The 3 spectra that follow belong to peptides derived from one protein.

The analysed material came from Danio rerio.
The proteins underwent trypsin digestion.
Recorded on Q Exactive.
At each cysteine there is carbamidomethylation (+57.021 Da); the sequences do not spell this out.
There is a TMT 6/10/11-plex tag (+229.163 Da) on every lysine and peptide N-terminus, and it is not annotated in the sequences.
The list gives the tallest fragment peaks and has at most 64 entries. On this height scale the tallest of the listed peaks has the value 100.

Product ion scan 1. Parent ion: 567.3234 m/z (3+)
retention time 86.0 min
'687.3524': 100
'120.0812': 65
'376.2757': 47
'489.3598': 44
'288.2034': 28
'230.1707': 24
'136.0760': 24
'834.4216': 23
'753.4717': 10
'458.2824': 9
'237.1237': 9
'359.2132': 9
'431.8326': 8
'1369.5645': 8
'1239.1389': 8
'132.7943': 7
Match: EVNDFITYLK (99%)
Ions assigned:
imm(F): 120.0812
imm(Y): 136.0760
whole tag: 230.1707
b1: 359.2132
y1: 376.2757
b2: 458.2824
y2: 489.3598
b4: 687.3524
y4: 753.4717
b5: 834.4216

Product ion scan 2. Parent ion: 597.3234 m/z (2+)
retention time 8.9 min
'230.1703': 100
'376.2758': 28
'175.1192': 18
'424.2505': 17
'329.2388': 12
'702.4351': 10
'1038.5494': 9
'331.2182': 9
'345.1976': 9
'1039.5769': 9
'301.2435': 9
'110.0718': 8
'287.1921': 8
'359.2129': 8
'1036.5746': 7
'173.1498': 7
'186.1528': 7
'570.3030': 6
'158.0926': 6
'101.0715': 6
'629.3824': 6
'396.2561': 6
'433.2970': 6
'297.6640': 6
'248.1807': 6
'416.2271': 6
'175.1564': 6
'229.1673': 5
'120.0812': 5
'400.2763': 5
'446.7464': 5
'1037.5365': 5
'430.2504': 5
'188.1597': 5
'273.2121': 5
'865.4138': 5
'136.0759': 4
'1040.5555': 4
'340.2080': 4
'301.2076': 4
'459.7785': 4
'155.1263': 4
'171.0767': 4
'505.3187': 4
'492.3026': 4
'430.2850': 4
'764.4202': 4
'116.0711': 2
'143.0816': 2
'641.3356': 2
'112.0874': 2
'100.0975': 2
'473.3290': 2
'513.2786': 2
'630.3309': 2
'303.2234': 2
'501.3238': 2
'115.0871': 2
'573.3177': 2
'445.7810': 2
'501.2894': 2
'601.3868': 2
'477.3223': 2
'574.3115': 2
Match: VATQFQDR (95%)
Ions assigned:
imm(Q): 101.0715
imm(R-NH3): 112.0874
imm(F): 120.0812
y1-NH3: 158.0926
y1: 175.1192
whole tag: 230.1703
a1: 301.2435
b1: 329.2388
b2: 400.2763
a3: 473.3290
b3: 501.3238
a4: 601.3868
b4: 629.3824
y7: 865.4138

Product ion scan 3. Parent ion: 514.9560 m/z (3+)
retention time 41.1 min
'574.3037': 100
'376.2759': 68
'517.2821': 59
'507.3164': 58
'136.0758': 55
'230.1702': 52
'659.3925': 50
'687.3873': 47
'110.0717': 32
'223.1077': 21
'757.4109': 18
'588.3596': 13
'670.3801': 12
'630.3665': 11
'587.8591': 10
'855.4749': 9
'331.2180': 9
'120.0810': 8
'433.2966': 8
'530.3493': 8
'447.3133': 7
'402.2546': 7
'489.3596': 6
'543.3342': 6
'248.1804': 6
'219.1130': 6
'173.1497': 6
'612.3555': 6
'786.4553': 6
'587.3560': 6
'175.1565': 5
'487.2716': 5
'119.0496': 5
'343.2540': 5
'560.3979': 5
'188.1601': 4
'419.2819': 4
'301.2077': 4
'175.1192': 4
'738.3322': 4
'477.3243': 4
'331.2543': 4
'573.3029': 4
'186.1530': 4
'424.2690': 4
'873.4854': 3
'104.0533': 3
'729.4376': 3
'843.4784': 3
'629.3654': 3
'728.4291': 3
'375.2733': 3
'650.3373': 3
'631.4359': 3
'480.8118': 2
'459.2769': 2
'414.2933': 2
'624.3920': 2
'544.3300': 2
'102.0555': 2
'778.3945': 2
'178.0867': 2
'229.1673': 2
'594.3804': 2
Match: TADGIVSYMK (99%)
Ions assigned:
imm(M): 104.0533
imm(Y): 136.0758
whole tag: 230.1702
b1: 331.2180
y1: 376.2759
b2: 402.2546
y2: 507.3164
b3: 517.2821
b4: 574.3037
a5: 659.3925
y3: 670.3801
b5: 687.3873
y4: 757.4109
b6: 786.4553
b7-H2O: 855.4749
b7: 873.4854
Probably mixed in: ALESVNAALAK (3+, m/z 515.65): b2 414.2933, y2 447.3133, b3 543.3342, y3 560.3979, b4 630.3665, y4 631.4359, b5 729.4376, b6 843.4784

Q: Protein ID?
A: Protein disulfide-isomerase (pdia7, Q6NXB9).

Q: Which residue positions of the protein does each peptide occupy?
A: TADGIVSYMK (112-121), VATQFQDR (277-284), EVNDFITYLK (463-472).

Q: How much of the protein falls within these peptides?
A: The peptides include 28 of the 488 residues of the protein (6%).